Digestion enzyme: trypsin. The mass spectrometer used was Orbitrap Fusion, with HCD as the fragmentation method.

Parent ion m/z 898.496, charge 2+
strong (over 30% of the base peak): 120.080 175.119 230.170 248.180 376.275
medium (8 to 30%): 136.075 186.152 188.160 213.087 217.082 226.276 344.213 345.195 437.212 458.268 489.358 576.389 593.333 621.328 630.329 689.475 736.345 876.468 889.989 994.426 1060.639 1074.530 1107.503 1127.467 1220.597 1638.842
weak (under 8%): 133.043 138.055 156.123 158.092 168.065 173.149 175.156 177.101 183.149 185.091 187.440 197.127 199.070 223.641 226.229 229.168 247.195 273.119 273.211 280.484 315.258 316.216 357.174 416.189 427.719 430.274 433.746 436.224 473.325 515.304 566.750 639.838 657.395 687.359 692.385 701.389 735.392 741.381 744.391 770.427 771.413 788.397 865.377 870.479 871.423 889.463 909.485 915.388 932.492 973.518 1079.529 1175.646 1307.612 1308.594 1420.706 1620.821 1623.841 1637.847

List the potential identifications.
[TMT6plex]-NNYDEEIISLK[TMT6plex]
Probability: 99%
Competing matches: none in contention

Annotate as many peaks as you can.
136.075  imm Y
230.170  cleaved tag
316.216  a1
344.213  b1
376.275  y1
489.358  y2
576.389  y3
689.475  y4
736.345  b4
865.377  b5
889.989  precursor-NH3++
994.426  b6
1060.639  y7
1107.503  b7
1220.597  b8
1307.612  b9
1420.706  b10